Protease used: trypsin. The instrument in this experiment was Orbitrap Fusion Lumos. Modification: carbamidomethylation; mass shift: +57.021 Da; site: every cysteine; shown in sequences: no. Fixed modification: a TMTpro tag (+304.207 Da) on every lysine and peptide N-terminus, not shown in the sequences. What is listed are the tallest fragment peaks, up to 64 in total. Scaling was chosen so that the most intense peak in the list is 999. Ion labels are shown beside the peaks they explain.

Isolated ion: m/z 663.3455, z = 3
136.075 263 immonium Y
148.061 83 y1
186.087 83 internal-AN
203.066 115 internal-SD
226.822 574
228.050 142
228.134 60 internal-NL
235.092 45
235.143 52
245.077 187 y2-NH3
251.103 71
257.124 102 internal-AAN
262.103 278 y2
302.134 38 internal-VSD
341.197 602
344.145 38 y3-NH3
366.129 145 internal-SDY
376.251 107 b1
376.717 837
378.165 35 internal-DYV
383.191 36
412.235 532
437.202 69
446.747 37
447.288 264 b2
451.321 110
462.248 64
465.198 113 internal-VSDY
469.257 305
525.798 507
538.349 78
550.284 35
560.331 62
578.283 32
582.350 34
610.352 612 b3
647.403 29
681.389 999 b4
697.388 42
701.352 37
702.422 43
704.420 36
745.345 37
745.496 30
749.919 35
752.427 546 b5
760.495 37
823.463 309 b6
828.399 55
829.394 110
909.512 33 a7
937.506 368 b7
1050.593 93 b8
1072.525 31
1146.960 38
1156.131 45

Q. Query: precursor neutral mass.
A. That works out to 1987.015 Da: (m/z − 1.00728) × 3.

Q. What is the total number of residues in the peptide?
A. 16 residues long.

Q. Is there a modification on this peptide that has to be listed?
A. No modification to report.

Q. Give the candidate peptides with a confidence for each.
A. AAYAAANLLVSDYVNE (99%)

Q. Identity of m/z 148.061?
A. Peak at m/z 148.061, assigned y1: the last residue (E), charge 1+.

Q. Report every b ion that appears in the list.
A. b1, b2, b3, b4, b5, b6, b7 and b8.

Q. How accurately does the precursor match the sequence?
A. theoretical_mz=663.3480; error=-3.8 ppm.